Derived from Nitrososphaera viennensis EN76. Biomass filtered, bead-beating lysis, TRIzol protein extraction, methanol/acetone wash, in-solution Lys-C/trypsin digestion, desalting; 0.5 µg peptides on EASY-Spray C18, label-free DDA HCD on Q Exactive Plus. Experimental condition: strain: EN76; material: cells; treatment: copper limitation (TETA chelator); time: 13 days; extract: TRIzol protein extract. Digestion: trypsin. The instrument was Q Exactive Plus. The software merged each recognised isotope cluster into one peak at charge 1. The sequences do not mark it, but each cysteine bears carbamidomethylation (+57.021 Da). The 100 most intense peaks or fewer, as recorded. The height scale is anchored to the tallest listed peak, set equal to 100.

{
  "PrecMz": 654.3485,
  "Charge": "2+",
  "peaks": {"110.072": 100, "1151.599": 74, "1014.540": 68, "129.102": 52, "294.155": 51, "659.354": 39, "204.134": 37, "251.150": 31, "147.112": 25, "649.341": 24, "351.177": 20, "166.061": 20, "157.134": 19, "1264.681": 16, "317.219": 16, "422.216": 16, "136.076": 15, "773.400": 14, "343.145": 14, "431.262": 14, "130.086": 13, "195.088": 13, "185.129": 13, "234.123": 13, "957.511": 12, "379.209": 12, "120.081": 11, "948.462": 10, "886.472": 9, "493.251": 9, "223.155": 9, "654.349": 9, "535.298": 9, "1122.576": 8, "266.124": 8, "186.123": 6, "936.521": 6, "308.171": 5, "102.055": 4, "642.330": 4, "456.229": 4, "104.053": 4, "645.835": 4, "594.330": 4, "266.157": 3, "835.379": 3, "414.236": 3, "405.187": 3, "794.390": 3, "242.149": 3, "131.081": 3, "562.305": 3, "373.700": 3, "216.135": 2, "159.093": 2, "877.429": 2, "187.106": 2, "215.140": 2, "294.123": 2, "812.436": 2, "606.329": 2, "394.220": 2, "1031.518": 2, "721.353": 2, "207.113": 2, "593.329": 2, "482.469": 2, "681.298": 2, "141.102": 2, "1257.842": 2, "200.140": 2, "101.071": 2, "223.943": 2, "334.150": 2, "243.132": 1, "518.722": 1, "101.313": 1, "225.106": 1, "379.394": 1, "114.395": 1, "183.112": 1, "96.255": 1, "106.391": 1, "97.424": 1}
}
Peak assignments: 104.05 -> M immonium, 110.07 -> H immonium, 129.10 -> a1, 130.09 -> y1-NH3, 147.11 -> y1, 157.13 -> internal AI-CO, 185.13 -> internal AI, 186.12 -> y2-H2O, 187.11 -> y2-NH3, 195.09 -> internal HG, 204.13 -> y2, 242.15 -> internal GAI, 266.12 -> internal HGA, 266.16 -> a2, 294.16 -> b2, 317.22 -> y3, 343.15 -> internal NPM, 351.18 -> b3, 373.70 -> b7(2+), 379.21 -> internal HGAI, 394.22 -> a4, 414.24 -> y4-NH3, 422.22 -> b4, 431.26 -> y4, 456.23 -> internal INPM, 535.30 -> b5, 562.31 -> y5, 642.33 -> y6-NH3, 645.84 -> p-NH3(2+), 649.34 -> b6, 654.35 -> p(2+), 659.35 -> y6, 773.40 -> y7, 877.43 -> b8, 886.47 -> y8, 957.51 -> y9, 1014.54 -> y10, 1151.60 -> y11
Best hit: [+43.0058]-IHGAINPMNLGK, strong
PTMs: carbamylation on the N-terminus
Molecular formula: C56H94N18O16S
Calculated monoisotopic mass: 1306.6816 Da
Precursor error: +0.7 ppm
Matched intensity: 77%
Source protein: Putative CPISPR-associated protein Cas7 (cas7-1, A0A060HS64)
Protein's organism: Nitrososphaera viennensis